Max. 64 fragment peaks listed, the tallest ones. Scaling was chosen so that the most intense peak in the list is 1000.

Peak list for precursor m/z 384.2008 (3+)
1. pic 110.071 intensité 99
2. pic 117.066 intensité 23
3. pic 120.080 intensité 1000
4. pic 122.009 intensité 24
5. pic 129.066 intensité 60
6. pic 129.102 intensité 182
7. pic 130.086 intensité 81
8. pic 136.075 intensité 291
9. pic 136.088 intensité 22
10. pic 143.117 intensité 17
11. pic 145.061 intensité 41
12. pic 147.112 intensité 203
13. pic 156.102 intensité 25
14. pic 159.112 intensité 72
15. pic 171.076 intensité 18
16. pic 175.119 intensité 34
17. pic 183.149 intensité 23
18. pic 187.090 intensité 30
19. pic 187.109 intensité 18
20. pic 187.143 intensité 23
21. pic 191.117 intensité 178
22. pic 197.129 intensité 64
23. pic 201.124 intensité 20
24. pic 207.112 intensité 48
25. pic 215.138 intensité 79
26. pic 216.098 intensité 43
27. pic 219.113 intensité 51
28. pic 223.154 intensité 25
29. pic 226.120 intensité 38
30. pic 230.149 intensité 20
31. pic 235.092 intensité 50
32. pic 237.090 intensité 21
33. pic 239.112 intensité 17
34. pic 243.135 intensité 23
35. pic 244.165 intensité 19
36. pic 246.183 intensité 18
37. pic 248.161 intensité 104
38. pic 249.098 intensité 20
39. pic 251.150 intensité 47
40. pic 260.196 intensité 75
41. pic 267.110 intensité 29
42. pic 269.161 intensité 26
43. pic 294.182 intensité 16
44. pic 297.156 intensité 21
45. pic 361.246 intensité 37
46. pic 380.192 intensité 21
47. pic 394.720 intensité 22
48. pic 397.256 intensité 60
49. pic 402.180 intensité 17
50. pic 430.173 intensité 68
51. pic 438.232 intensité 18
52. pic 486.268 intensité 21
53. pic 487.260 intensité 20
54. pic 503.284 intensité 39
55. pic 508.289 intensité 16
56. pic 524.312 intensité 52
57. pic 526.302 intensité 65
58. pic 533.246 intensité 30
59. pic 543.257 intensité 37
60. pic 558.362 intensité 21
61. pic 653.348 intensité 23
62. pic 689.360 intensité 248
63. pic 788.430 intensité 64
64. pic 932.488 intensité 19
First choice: FAGSVYEHIK 0.99
Modified residues: none | Elemental formula: C54H79N13O15 | Error: -1.1 ppm | Matched intensity: 75% | Bond coverage: 8 of 9 | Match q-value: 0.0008 | Precursor neutral mass: 1149.581 Da | Order not shown by the fragments: F1-A2
Annotation:
147.112 → y1
260.196 → y2
397.256 → y3
526.302 → y4
689.360 → y5
788.430 → y6
394.720 → y6++
438.232 → y7++
932.488 → y8
219.113 → b2
129.102 → y1-H2O
130.086 → y1-NH3
508.289 → y4-H2O
191.117 → a2
117.066 → int GS-CO
129.066 → int AG
145.061 → int GS
159.112 → int SV-CO
187.109 → int SV
216.098 → int AGS
223.154 → int HI-CO
239.112 → int EH-CO
249.098 → int EH-H2O
251.150 → int HI
267.110 → int EH
380.192 → int EHI
430.173 → int YEH
543.257 → int YEHI
110.071 → H immonium
120.080 → F immonium
136.075 → Y immonium

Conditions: The protein sample was treated with trypsin for digestion. Fragmentation by HCD; spectra measured on Orbitrap Exploris 480.